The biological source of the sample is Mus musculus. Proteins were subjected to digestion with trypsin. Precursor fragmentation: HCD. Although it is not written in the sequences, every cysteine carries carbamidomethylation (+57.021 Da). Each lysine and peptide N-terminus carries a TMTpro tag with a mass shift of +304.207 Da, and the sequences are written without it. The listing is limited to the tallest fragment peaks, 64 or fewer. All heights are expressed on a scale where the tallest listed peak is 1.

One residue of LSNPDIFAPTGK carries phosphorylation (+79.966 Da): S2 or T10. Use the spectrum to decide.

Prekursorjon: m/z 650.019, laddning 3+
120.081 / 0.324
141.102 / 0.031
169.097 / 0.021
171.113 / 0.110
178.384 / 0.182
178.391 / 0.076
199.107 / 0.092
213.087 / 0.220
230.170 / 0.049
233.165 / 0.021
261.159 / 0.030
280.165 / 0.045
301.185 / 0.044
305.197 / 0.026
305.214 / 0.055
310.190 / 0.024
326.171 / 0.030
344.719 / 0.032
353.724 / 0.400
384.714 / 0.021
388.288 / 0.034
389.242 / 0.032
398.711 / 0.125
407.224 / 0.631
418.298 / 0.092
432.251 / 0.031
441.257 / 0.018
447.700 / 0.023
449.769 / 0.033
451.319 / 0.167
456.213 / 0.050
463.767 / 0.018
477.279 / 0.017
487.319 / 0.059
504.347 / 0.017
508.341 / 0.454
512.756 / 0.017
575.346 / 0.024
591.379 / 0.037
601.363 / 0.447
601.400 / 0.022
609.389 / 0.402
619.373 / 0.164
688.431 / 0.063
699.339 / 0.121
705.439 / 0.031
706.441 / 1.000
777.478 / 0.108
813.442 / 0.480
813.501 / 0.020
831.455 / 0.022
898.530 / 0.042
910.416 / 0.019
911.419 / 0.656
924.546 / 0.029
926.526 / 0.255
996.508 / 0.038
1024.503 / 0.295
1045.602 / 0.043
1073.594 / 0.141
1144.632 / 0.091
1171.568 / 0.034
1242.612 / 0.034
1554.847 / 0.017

Compatible with y3 at 609.389, y4 at 706.441 and b5 at 911.419: S2. Not compatible: T10. Position of the modification: S2. Written out: LS(+79.97)NPDIFAPTGK.

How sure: 0.99
Assigned peaks: immonium F (120.081); int(AP-CO) (141.102); int(AP) (169.097); int(PT-CO) (171.113); int(PT) (199.107); int(PD) (213.087); int(IF-CO) (233.165); int(IF) (261.159); y3 2+ (305.197); cleaved tag (305.214); int(PDI) (326.171); y4-H2O 2+ (344.719); y4 2+ (353.724); y5 2+ (389.242); b1 (418.298); y1 (451.319); b2-H3PO4 (487.319); y2 (508.341); y3-H2O (591.379); b3-H3PO4 (601.363); y3 (609.389); y4-H2O (688.431); b3 (699.339); y4 (706.441); y5 (777.478); b5-H3PO4 (813.442); b5 (911.419); y6 (924.546); b6-H3PO4 (926.526); a6 (996.508); b6 (1024.503); b7-H3PO4 (1073.594); b8-H3PO4 (1144.632); b7 (1171.568); b8 (1242.612)